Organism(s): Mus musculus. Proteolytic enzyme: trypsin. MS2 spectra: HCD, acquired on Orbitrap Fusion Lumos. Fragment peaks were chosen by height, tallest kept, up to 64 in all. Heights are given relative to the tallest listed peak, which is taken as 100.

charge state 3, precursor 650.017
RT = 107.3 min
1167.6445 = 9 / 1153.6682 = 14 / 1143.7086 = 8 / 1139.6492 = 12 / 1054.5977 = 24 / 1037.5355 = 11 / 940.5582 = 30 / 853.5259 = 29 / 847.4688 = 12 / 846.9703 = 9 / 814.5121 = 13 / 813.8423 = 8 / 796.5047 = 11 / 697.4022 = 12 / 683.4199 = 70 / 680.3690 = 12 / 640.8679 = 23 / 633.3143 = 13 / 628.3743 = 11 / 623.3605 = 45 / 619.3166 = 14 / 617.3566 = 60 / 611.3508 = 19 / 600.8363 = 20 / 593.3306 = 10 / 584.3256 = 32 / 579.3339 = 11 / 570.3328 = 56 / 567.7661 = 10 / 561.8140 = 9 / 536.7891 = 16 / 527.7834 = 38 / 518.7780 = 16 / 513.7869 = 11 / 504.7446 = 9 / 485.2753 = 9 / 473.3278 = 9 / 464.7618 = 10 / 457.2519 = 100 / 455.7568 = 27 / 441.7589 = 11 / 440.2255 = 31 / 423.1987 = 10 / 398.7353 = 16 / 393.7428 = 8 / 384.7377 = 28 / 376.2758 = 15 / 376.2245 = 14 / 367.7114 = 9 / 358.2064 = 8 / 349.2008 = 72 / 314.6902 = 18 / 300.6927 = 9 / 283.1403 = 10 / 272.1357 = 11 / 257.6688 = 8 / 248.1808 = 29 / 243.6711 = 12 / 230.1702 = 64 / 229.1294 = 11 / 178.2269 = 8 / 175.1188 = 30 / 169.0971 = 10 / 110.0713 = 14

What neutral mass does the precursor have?
The m/z less the proton mass (1.00728), all multiplied by 3, is 1947.029 Da.

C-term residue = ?
Arginine [R].

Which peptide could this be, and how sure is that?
{"[TMT6plex]-RQNS[Phospho]VNSGILLPANR": "99%"}

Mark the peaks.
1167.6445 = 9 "b9-H3PO4" / 1153.6682 = 14 "y11" / 1143.7086 = 8 "n/a" / 1139.6492 = 12 "n/a" / 1054.5977 = 24 "y10" / 1037.5355 = 11 "n/a" / 940.5582 = 30 "y9" / 853.5259 = 29 "y8" / 847.4688 = 12 "n/a" / 846.9703 = 9 "n/a" / 814.5121 = 13 "n/a" / 813.8423 = 8 "n/a" / 796.5047 = 11 "y7" / 697.4022 = 12 "n/a" / 683.4199 = 70 "y6" / 680.3690 = 12 "n/a" / 640.8679 = 23 "b10-H3PO4++" / 633.3143 = 13 "b9++" / 628.3743 = 11 "b3" / 623.3605 = 45 "n/a" / 619.3166 = 14 "n/a" / 617.3566 = 60 "prec-H3PO4+++" / 611.3508 = 19 "b3-NH3" / 600.8363 = 20 "n/a" / 593.3306 = 10 "n/a" / 584.3256 = 32 "b9-H3PO4++" / 579.3339 = 11 "n/a" / 570.3328 = 56 "y5" / 567.7661 = 10 "b8-H2O++" / 561.8140 = 9 "n/a" / 536.7891 = 16 "n/a" / 527.7834 = 38 "b8-H3PO4++" / 518.7780 = 16 "n/a" / 513.7869 = 11 "n/a" / 504.7446 = 9 "b6++" / 485.2753 = 9 "n/a" / 473.3278 = 9 "n/a" / 464.7618 = 10 "n/a" / 457.2519 = 100 "y4" / 455.7568 = 27 "b6-H3PO4++" / 441.7589 = 11 "n/a" / 440.2255 = 31 "y4-NH3" / 423.1987 = 10 "n/a" / 398.7353 = 16 "b5-H3PO4++" / 393.7428 = 8 "n/a" / 384.7377 = 28 "n/a" / 376.2758 = 15 "n/a" / 376.2245 = 14 "n/a" / 367.7114 = 9 "n/a" / 358.2064 = 8 "n/a" / 349.2008 = 72 "b4-H3PO4++" / 314.6902 = 18 "b3++" / 300.6927 = 9 "n/a" / 283.1403 = 10 "internal-PAN" / 272.1357 = 11 "y2-NH3" / 257.6688 = 8 "b2++" / 248.1808 = 29 "n/a" / 243.6711 = 12 "n/a" / 230.1702 = 64 "intact tag" / 229.1294 = 11 "y4++" / 178.2269 = 8 "n/a" / 175.1188 = 30 "y1" / 169.0971 = 10 "internal-PA" / 110.0713 = 14 "n/a"

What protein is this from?
PH domain leucine-rich repeat-containing protein phosphatase 2 (Phlpp2, Q8BXA7), residues 1204 to 1218.